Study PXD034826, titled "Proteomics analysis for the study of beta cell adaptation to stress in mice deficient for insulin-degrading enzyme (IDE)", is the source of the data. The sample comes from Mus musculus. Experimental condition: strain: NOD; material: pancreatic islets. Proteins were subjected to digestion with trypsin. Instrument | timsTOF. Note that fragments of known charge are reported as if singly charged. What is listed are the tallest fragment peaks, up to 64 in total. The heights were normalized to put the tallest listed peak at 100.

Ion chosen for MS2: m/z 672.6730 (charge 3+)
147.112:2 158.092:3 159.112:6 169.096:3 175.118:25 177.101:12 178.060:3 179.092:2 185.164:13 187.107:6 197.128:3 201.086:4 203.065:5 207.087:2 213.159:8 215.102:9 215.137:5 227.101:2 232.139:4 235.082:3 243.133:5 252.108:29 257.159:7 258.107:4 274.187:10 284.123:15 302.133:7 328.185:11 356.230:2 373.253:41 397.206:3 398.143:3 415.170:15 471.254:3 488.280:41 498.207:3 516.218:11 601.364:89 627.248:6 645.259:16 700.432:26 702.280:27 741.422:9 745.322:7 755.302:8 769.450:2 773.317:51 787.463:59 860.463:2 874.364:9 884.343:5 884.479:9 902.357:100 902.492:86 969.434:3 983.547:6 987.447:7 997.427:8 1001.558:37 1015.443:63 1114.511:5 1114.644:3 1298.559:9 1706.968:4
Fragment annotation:
158.092 → y1-NH3
159.112 → internal-SV-CO
169.096 → internal-SV-H2O
175.118 → y1
185.164 → internal-LV-CO
187.107 → internal-SV
201.086 → internal-AE
203.065 → internal-DS
213.159 → internal-LV
215.102 → internal-VD
215.137 → internal-EL-CO
243.133 → internal-EL
252.108 → b2
257.159 → y2-NH3
258.107 → internal-EGA
274.187 → y2
284.123 → internal-VDS-H2O
302.133 → internal-VDS
328.185 → internal-LVD
356.230 → y3-NH3
373.253 → y3
415.170 → b3
471.254 → y4-NH3
488.280 → y4
498.207 → b4-H2O
516.218 → b4
601.364 → y5
627.248 → b5-H2O
645.259 → b5
700.432 → y6
702.280 → b6
745.322 → a7
755.302 → b7-H2O
769.450 → y7-H2O
773.317 → b7
787.463 → y7
874.364 → a8
884.343 → b8-H2O
884.479 → y8-H2O
902.357 → b8
902.492 → y8
983.547 → y9-H2O
987.447 → a9
997.427 → b9-H2O
1001.558 → y9
1015.443 → b9
1114.511 → b10
1114.644 → y10
1298.559 → b12-H2O
Peptide matches: {"(+57.02)-GHYTEGAELVDSVLDVVR": "likely, 70%", "GH(+57.02)YTEGAELVDSVLDVVR": "long shot, 5%"}
Measured neutral mass: 2014.997 Da